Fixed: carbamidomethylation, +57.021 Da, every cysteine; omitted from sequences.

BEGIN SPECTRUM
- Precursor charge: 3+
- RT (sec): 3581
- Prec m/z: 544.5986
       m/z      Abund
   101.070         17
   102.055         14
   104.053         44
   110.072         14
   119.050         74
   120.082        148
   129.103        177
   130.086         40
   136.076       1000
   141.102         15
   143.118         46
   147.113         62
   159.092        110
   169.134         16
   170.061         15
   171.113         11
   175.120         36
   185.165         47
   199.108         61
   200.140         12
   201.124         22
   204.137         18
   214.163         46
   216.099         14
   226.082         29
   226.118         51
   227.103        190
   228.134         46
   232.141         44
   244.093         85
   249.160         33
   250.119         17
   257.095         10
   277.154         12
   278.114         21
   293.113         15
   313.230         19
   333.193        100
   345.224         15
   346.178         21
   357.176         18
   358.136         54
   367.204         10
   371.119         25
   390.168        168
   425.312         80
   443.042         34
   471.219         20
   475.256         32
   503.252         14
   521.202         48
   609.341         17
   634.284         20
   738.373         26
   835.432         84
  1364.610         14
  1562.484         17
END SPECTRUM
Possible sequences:
* INENYYPEYLWK, probability 99%
Molecular formula: C79H106N16O22
Calculated mass: 1630.7668 Da
Mass error: +4.4 ppm
Matched intensity: 72%
Bonds covered: 8 of 11
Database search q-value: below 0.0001
Protein: Nucleotidyl transferase domain-containing protein (FUT82_15020, A0A0B7GYW3)
Protein positions: 294-305
Observed mass: 1630.774 Da
Peak annotations:
- 136.076: immonium Y
- 227.103: internal-PE
- 129.103: y1-18
- 390.168: internal-YPE
- 159.092: immonium W
- 333.193: y2
- 244.093: internal-NE
- 835.432: y6
- 147.113: y1
- 199.108: internal-PE-28
- 358.136: internal-NEN
- 521.202: internal-NENY
- 228.134: b2
- 130.086: y1-17
- 249.160: internal-YL-28
- 226.082: internal-NE-18
- 278.114: internal-NY
- 634.284: b5
- 471.219: b4
- 357.176: b3
- 250.119: internal-NY-28
- 609.341: y4
- 293.113: internal-EY
- 102.055: immonium E
- 503.252: internal-PEYL
- 216.099: internal-NE-28
- 277.154: internal-YL
- 200.140: a2

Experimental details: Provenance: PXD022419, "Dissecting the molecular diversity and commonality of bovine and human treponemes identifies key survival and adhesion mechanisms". Sample conditions: material: cell pellet. Enzyme: trypsin. These spectra were measured on Q Exactive.